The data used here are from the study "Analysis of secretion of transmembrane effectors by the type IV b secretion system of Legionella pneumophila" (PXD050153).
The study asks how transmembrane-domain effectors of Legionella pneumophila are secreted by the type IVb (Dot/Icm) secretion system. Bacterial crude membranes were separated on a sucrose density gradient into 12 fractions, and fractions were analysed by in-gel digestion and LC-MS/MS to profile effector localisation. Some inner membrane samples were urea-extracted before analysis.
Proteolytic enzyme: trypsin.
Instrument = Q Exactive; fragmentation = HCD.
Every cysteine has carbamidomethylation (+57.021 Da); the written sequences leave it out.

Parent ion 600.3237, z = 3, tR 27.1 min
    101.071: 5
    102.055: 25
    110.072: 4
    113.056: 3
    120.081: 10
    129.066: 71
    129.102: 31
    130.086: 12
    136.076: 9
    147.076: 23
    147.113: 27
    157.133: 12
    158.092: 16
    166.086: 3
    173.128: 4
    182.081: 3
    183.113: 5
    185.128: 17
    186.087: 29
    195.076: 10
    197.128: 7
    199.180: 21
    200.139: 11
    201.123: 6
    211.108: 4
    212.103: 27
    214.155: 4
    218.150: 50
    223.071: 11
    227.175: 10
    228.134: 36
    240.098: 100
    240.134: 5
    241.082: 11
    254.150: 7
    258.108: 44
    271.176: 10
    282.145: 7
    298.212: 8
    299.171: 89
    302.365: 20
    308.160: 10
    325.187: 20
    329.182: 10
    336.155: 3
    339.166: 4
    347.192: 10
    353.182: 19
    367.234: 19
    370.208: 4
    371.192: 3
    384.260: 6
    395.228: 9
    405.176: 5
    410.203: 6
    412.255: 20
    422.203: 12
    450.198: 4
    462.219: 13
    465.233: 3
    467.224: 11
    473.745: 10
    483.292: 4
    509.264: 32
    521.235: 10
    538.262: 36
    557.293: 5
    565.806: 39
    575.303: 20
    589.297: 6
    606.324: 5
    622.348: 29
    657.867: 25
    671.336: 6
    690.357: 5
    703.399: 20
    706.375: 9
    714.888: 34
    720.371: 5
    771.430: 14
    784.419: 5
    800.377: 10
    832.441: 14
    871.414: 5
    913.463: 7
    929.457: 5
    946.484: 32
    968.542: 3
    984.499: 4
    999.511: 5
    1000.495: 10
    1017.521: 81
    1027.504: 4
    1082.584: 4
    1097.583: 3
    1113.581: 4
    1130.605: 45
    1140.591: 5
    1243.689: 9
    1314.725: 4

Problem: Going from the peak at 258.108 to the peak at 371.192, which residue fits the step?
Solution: Measured gap 113.084 versus residue mass 113.084: a match to leucine or isoleucine (L/I).

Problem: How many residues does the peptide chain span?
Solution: A total of 16 residues.

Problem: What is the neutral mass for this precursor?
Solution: 1797.949 Da, obtained as 3 × (m/z − 1.00728).

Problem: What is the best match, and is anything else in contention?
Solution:
  EQINALIANEKLDEAK (confidence 0.99)

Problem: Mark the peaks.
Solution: 147.113 y1, 218.150 y2, 347.192 y3, 462.219 y4, 575.303 y5, 703.399 y6, 832.441 y7, 946.484 y8, 473.745 y8++, 1017.521 y9, 509.264 y9++, 1130.605 y10, 565.806 y10++, 1243.689 y11, 622.348 y11++, 1314.725 y12, 657.867 y12++, 714.888 y13++, 771.430 y14++, 258.108 b2, 371.192 b3, 129.102 y1-H2O, 130.086 y1-NH3, 200.139 y2-H2O, 201.123 y2-NH3, 329.182 y3-H2O, 557.293 y5-H2O, 929.457 y8-NH3, 465.233 y8-NH3++, 999.511 y9-H2O, 1000.495 y9-NH3, 1113.581 y10-NH3, 706.375 y13-NH3++, 240.098 b2-H2O, 241.082 b2-NH3, 353.182 b3-H2O, 467.224 b4-H2O, 538.262 b5-H2O, 102.055 a1, 157.133 AL-CO internal, 158.092 NA-CO internal, 185.128 AL internal, 186.087 NA internal, 199.180 LI-CO internal, 227.175 LI internal, 228.134 IN internal, 298.212 ALI internal, 299.171 INA internal, 412.255 INAL internal, 101.071 Q immonium

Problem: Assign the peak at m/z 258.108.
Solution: Identity of m/z 258.108: b2 - the first 2 residues (EQ), charge 1+.

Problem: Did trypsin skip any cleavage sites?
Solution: 1, after K11.

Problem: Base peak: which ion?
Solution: m/z 240.098 = b2-H2O; the first 2 residues (EQ), charge 1+ after loss of water.